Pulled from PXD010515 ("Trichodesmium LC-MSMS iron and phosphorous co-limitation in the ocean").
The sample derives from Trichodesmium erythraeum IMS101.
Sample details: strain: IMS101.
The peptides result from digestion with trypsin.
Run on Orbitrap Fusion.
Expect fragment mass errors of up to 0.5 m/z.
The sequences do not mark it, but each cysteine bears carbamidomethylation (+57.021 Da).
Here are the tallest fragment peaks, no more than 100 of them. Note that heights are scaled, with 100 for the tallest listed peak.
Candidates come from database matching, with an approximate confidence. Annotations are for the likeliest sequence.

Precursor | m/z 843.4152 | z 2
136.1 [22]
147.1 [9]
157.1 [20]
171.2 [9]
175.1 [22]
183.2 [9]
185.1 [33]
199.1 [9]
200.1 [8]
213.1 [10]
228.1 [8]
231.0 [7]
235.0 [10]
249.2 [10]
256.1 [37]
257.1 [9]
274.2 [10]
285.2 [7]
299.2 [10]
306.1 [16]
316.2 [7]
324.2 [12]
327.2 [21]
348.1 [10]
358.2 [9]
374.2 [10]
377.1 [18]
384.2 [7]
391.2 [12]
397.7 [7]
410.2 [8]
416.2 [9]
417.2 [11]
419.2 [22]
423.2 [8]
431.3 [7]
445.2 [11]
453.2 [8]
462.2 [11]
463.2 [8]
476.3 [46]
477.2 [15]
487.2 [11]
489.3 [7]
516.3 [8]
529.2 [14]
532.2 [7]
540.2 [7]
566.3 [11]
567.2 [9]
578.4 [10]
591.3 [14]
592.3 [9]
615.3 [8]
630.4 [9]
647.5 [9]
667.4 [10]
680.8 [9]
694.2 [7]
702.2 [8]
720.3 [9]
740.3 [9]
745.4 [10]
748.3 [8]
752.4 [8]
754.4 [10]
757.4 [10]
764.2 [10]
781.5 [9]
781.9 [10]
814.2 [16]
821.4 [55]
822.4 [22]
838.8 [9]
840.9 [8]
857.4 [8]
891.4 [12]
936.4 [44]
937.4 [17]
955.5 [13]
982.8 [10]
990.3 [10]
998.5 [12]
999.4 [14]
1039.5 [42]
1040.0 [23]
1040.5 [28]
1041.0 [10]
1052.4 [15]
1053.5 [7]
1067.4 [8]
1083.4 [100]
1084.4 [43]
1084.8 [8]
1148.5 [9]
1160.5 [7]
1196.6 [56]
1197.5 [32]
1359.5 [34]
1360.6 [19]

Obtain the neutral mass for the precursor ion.
By the relation M = (m/z − 1.00728) × 2, M is 1684.816 Da.

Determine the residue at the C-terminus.
Arginine, written R.

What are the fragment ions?
175.1: y1 +R | 274.2: y2 +V | 476.3: y4 +AM | 591.3: y5 +D | 720.3: y6 +E | 821.4: y7 +T | 936.4: y8 +D | 1083.4: y9 +F | 1196.6: y10 +L | 1359.5: y11 +Y | 185.1: b2 +AL | 256.1: b3 +A | 327.2: b4 +A | 228.1: a3 | 299.2: a4 | 462.2: a5 | 157.1: a2 or y1-H2O | 136.1: Y immonium | 477.2: y4 isotope | 822.4: y7 isotope | 937.4: y8 isotope | 1084.4: y9 isotope | 1197.5: y10 isotope | 1360.6: y11 isotope

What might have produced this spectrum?
ALAAYLFDTEDAMVR (prob. 0.99)